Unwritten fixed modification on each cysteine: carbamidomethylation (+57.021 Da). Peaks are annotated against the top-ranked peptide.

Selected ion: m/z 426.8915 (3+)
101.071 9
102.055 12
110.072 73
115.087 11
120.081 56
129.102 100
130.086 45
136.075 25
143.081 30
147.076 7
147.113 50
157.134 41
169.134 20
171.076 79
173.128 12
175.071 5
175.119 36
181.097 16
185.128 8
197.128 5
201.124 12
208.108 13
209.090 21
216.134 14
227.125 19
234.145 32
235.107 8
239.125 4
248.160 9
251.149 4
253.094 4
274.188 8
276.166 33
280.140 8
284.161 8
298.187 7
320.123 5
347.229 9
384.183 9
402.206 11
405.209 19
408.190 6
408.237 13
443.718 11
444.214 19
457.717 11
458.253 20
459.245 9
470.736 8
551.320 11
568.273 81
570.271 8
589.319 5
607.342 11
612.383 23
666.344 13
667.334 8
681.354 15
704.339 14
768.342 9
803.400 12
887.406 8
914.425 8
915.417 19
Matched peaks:
147.113: y1
234.145: y2
347.229: y3
551.320: y5
276.166: y5^2
666.344: y6
803.400: y7
402.206: y7^2
470.736: y8^2
129.102: y1-18
130.086: y1-17
216.134: y2-18
208.108: b2-18
209.090: b2-17
458.253: b4-18
768.342: b7-17
384.183: b7-18^2
914.425: b8-18
915.417: b8-17
457.717: b8-18^2
101.071: a1
320.123: int(N(+0.98)GF)
110.072: imm H
120.081: imm F
Likeliest peptide: QPIHHN(+0.98)GFISK - almost certain
Modified residues: deamidation on N6
Calculated mass: 1277.6517 Da
Error: +0.8 ppm
Share of listed intensity explained: 48%
Backbone bonds with an ion: 7 of 10
Protein: DmX-like protein 2 (Dmxl2, Q8BPN8)
Organism: Mus musculus

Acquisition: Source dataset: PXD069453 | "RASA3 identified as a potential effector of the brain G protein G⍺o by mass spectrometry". The sample was prepared from Mus musculus. Conditions of this sample: material: whole brain lysate immunoprecipitate; treatment: control IgG IP; extract: gel plug in-gel tryptic digest. The digestion used trypsin. These spectra were measured on Q Exactive Plus.